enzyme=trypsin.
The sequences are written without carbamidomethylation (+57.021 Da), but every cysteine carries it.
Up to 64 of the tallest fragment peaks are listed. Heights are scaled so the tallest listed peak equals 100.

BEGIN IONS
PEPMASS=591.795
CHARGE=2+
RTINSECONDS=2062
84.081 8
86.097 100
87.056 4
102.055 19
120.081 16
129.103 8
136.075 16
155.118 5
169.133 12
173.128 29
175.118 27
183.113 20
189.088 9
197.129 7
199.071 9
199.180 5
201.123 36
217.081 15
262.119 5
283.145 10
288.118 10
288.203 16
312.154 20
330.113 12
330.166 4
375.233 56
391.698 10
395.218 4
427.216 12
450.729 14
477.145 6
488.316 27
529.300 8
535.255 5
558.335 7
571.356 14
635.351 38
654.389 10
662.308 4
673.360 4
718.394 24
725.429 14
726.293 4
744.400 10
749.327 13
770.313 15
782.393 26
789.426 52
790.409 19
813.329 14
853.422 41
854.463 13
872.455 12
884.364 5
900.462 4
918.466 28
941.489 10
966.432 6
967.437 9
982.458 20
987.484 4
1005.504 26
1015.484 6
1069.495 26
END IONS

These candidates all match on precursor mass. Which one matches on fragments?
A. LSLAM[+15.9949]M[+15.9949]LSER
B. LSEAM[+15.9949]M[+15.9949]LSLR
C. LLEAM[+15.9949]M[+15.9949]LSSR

Best fit: B

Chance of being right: 0.99
Annotated peaks:
immonium L/I: 86.097
immonium E: 102.055
a2: 173.128
y1: 175.118
b2-H2O: 183.113
int SE-CO: 189.088
int SE-H2O: 199.071
b2: 201.123
int SE: 217.081
int SEA: 288.118
y2: 288.203
b3-H2O: 312.154
b3: 330.166
y3: 375.233
y6++: 391.698
y7-CH4SO++: 395.218
y7++: 427.216
y4: 488.316
y9++: 535.255
y5-CH4SO: 571.356
y5: 635.351
y6-CH4SO: 718.394
y6: 782.393
y7-CH4SO: 789.426
y7: 853.422
y8-CH4SO: 918.466
y8: 982.458
y9-CH4SO: 1005.504
y9: 1069.495
Probable co-eluting peptide: KTGIEFNVASSDTM[+15.9949]EK (3+), giving b5 529.300, y6 726.293, b7 790.409, y7 813.329, y8 884.364